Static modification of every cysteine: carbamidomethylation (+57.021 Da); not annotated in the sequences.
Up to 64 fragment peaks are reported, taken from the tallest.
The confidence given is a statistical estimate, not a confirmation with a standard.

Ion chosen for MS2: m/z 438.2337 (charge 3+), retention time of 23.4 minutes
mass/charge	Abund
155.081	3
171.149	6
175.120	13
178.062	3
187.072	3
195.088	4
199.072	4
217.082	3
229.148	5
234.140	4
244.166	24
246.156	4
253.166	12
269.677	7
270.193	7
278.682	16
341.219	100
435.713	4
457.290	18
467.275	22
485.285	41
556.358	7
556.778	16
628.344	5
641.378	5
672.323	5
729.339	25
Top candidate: LRQSVGDSEPPK
P(correct): 0.99
Modifications: none
Calculated mass: 1311.6783 Da
Precursor error: +0.8 ppm
Backbone bonds with an ion: 6 of 11
Protein: Resistance-Nodulation-Cell Division (RND) multidrug efflux membrane fusion protein MexE (mexE, Q9I0Y9)
Residues the ladder does not order: L1-R2, Q3-S4, D7-E9, P11-K12
Fragment annotation:
m/z 199.072: int(SE-H2O)
m/z 217.082: int(SE)
m/z 234.140: b4-H2O++
m/z 244.166: y2+
m/z 253.166: b2-NH3+
m/z 270.193: b2+
m/z 341.219: y3+
m/z 457.290: a4+
m/z 467.275: b4-H2O+
m/z 485.285: b4+
m/z 641.378: b6+
m/z 672.323: y6+
m/z 729.339: y7+

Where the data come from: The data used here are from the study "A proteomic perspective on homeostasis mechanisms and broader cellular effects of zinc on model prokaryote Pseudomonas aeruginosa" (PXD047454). Species sampled: Pseudomonas aeruginosa PAO1. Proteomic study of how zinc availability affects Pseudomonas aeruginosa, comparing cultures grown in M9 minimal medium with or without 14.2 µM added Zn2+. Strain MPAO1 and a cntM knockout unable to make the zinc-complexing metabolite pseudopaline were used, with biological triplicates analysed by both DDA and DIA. Conditions of this sample: material: cells; medium: M9 minimal medium; time: 16 h (mid-log phase). Cleavage enzyme: trypsin. Mass spectrometer: Q Exactive.